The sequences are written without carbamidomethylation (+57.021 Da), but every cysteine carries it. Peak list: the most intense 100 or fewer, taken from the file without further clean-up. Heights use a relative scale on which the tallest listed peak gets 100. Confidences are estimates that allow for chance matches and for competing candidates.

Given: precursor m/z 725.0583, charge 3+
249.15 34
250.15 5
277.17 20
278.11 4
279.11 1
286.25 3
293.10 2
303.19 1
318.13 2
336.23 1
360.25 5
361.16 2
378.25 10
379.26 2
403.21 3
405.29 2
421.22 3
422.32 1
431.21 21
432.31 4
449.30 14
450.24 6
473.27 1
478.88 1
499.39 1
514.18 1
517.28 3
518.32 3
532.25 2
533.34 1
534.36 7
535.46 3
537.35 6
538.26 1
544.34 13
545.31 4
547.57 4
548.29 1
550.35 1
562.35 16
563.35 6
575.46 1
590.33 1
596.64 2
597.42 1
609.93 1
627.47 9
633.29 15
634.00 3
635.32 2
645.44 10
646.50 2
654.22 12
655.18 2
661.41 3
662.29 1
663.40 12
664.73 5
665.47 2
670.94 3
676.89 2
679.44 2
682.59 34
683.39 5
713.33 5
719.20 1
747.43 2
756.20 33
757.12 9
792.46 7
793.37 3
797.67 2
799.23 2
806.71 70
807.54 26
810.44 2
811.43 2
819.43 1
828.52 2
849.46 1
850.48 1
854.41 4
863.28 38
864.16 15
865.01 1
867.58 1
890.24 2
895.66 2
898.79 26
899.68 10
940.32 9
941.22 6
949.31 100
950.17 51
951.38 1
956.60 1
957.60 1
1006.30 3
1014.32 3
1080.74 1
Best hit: YITALTFGNVHGAYKPGHVK, 0.99
PTMs: none | Formula: C102H153N27O26 | Calculated mass: 2172.1480 Da | Precursor error: +2.3 ppm | Matched intensity: 66% | Bond coverage: 9 of 19 | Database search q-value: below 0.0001 | Order not fixed by the main ion series: Y1-I2, N9-V10, H11-K15, P16-K20
Assignments: 249.15 is a2, 277.17 is b2, 360.25 is b3-H2O, 361.16 is b3-H2O 13C, 378.25 is b3, 379.26 is b3 13C, 431.21 is b4-H2O, 432.31 is b4-H2O 13C, 449.30 is b4, 534.36 is a5, 537.35 is y5, 538.26 is y5 13C, 544.34 is b5-H2O, 545.31 is b5-H2O 13C, 547.57 is y10^2, 562.35 is b5, 563.35 is b5 13C, 633.29 is y18^3, 645.44 is b6-H2O, 646.50 is b6-H2O 13C, 654.22 is y12^2, 663.40 is b6, 682.59 is y13^2, 756.20 is y14^2, 792.46 is b7-H2O, 793.37 is b7-H2O 13C, 806.71 is y15^2, 863.28 is y16^2, 898.79 is y17^2, 949.31 is y18^2

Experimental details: Source species: Cutibacterium granulosum DSM 20700. Protein cleavage by trypsin. Instrument: Orbitrap Fusion Lumos; fragmentation: CID. Fragment masses are of low resolution, good to about 0.5 m/z.